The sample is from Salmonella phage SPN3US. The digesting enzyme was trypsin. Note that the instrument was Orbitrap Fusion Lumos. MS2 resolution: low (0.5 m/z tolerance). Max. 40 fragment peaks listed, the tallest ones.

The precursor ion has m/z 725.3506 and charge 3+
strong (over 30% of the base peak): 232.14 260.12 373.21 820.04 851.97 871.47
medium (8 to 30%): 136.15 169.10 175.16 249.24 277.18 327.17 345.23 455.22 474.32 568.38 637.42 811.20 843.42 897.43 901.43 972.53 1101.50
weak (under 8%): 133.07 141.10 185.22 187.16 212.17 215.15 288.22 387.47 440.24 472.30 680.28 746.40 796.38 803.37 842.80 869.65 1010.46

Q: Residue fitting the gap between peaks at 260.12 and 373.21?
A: The two peaks differ by 113.09; this matches leucine or isoleucine (L/I), residue mass 113.08.

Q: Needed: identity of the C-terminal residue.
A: Arginine, i.e. R.

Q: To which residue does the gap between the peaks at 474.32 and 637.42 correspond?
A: Peak-to-peak difference 163.10; matches tyrosine (Y), residue mass 163.06.

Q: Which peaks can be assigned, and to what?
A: 175.16 y1 +R | 288.22 y2 +L | 474.32 y4 +SV | 637.42 y5 +Y | 871.47 y7 +PH | 972.53 y8 +T | 1101.50 y9 +E | 746.40 y12²⁺ +DQM[Oxidation] | 803.37 y13²⁺ +N | 851.97 y14²⁺ +P | 568.38 y14³⁺ | 901.43 y15²⁺ +V | 260.12 b2 +C[Carbamidomethyl]V | 373.21 b3 +I | 187.16 b3²⁺ | 472.30 b4 +V | 133.07 a1 | 232.14 a2 | 345.23 a3 | 136.15 Imm-Y

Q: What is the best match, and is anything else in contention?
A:
- C[Carbamidomethyl]VIVPNDQM[Oxidation]ETPHYSVLR | 99%

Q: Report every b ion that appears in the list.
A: b2, b3 and b4.

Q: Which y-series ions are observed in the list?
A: y1, y2, y4, y5, y7, y8, y9, y12, y13, y14 and y15.

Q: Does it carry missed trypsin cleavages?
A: Zero.